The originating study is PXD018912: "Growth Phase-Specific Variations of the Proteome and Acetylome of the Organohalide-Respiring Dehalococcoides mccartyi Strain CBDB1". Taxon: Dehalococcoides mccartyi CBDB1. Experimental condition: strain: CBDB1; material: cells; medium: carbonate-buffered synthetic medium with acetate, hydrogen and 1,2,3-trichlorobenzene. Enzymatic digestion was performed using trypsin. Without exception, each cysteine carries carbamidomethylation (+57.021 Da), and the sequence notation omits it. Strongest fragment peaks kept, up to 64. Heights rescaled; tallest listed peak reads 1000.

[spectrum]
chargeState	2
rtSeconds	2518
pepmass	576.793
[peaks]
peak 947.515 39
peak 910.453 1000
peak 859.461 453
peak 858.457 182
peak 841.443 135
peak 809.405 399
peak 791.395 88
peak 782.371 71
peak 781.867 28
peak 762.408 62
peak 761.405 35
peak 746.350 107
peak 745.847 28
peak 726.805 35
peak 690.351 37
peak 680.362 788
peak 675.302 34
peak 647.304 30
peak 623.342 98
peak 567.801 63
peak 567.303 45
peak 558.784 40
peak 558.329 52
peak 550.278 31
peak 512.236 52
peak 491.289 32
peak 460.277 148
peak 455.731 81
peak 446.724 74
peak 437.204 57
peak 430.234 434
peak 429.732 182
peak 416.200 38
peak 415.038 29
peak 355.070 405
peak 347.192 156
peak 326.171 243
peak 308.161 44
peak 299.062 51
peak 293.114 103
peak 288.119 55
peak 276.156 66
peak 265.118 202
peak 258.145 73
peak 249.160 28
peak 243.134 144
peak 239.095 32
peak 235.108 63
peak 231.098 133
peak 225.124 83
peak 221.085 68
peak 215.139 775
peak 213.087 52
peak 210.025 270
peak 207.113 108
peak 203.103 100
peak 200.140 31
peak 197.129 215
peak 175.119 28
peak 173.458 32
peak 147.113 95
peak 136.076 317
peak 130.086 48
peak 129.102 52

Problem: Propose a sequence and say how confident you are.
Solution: EITEGYLAEK
Probability correct: 99%

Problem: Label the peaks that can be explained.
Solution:
- 129.102: y1-18
- 130.086: y1-17
- 136.076: imm Y
- 147.113: y1
- 203.103: internal-TE-28
- 213.087: internal-TE-18
- 215.139: a2
- 225.124: b2-18
- 231.098: internal-TE
- 243.134: b2
- 258.145: y2-18
- 276.156: y2
- 288.119: internal-TEG
- 326.171: b3-18
- 347.192: y3
- 446.724: y8-18(2+)
- 455.731: y8(2+)
- 460.277: y4
- 512.236: b5-18
- 623.342: y5
- 675.302: b6-18
- 680.362: y6
- 791.395: y7-18
- 809.405: y7
- 910.453: y8